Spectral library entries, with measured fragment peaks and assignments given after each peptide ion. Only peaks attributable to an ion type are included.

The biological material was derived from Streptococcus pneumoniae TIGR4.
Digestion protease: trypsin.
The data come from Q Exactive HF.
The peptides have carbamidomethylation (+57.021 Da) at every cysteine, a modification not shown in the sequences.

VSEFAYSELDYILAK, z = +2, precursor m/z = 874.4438
129.103:385 = y(1)-H2O
136.076:827 = imm Y
147.113:334 = y(1)
159.113:239 = a(2)
169.097:725 = b(2)-H2O
187.108:471 = b(2)
218.150:403 = y(2)
298.139:1000 = b(3)-H2O
316.152:402 = b(3)
331.235:795 = y(3)
346.137:382 = int. SEF-H2O
364.151:919 = int. SEF
392.179:424 = int. LDY
444.316:452 = y(4)
445.192:391 = int. SELD
463.221:191 = b(4)
607.380:515 = y(5)
722.401:206 = y(6)
964.522:326 = y(8)
1051.552:793 = y(9)
Match confidence: very strong, 99%